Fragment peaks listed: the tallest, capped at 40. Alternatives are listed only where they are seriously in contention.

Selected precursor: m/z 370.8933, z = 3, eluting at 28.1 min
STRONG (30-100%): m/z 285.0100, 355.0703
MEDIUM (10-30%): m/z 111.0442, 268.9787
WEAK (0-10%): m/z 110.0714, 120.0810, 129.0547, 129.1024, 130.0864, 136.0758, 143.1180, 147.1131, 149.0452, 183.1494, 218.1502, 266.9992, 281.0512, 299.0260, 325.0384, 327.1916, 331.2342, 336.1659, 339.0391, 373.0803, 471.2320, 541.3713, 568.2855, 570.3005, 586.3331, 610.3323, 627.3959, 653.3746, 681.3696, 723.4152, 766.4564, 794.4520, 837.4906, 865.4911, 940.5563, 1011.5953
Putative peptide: VAQRDPIIAK (0.90)
Source protein: DNA-dependent protein kinase catalytic subunit (PRKDC, P78527) | Neutral mass: 1109.658 Da | Residues the ladder does not order: Q3-D5, P6-I7
Annotation: 147.1131 is y1 | 218.1502 is y2 | 331.2342 is y3 | 541.3713 is y5 | 940.5563 is y8 | 1011.5953 is y9 | 570.3005 is b5 | 129.1024 is y1-H2O | 130.0864 is y1-NH3 | 143.1180 is a2

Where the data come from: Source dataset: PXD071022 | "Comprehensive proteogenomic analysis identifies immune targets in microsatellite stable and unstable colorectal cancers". The sample was taken from Homo sapiens. Sample details: material: primary tumor tissue (colon); clinical group: colorectal adenocarcinoma; extract: HLA class I peptides (W6/32 immunoprecipitation). The samples were not digested with a protease. The measurements were made on Orbitrap Ascend.